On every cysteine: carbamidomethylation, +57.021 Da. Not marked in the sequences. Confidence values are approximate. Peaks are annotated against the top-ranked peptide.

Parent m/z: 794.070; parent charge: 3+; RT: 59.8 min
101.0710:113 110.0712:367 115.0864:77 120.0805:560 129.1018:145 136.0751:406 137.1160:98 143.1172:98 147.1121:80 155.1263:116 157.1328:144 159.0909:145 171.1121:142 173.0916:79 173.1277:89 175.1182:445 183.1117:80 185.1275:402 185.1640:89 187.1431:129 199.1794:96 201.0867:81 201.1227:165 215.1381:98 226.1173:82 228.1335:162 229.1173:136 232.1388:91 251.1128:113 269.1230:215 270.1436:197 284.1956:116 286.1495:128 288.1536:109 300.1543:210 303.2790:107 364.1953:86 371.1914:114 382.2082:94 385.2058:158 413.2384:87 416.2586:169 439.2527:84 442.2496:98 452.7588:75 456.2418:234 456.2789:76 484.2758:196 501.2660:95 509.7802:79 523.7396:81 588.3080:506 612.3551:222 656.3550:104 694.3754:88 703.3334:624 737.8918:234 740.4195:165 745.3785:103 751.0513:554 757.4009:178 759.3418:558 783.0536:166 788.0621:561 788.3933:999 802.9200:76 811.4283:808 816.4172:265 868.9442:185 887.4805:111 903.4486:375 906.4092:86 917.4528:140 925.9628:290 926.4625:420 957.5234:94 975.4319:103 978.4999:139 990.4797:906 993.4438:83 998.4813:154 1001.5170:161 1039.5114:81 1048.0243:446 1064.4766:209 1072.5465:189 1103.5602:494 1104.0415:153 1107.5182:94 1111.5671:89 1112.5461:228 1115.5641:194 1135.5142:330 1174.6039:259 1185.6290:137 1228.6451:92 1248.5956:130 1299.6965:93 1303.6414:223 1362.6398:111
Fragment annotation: 101.07: imm Q; 120.08: imm F; 143.12: internal-AV-CO; 157.13: internal-AL-CO; 171.11: internal-AV; 175.12: y1; 185.13: internal-AL; 228.13: internal-LN; 269.12: b2-NH3; 286.15: b2; 382.21: b3-NH3; 442.25: y3-NH3; 452.76: y7^2; 501.27: y8-NH3^2; 509.78: y8^2; 523.74: b9-H2O^2; 612.36: y5-NH3; 694.38: y12^2; 737.89: y13^2; 740.42: y6-NH3; 751.05: y19^3; 759.34: b6; 788.06: precursor-H2O^3; 788.39: precursor-NH3^3; 802.92: y14-NH3^2; 811.43: y14^2; 868.94: y15^2; 887.48: y7-NH3; 906.41: b7; 917.45: y16-NH3^2; 925.96: y16^2; 926.46: y16^2 13C; 975.43: b8-H2O; 993.44: b8; 1001.52: y8-NH3; 1039.51: y18-NH3^2; 1048.02: y18^2; 1064.48: b9; 1107.52: a10; 1115.56: y9-NH3; 1135.51: b10; 1228.65: y10-NH3; 1248.60: b11; 1299.70: y11-NH3; 1362.64: b12
Sequences that fit: {"ERLMNDFSAALNNFQAVQRR": "99%"}
Molecular formula: C101H162N34O31S
Calculated monoisotopic mass: 2379.1866 Da
Explained intensity: 51%
Bonds covered: 13 of 19
Order taken from the database: L3-M4, F14-R19

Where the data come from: The sample material stems from Homo sapiens. Experimental condition: strain: HEK293; material: cells; extract: total proteome; method: SILAC labelling; fraction: 12. The peptides come from proteins digested with trypsin. Ions fragmented via HCD.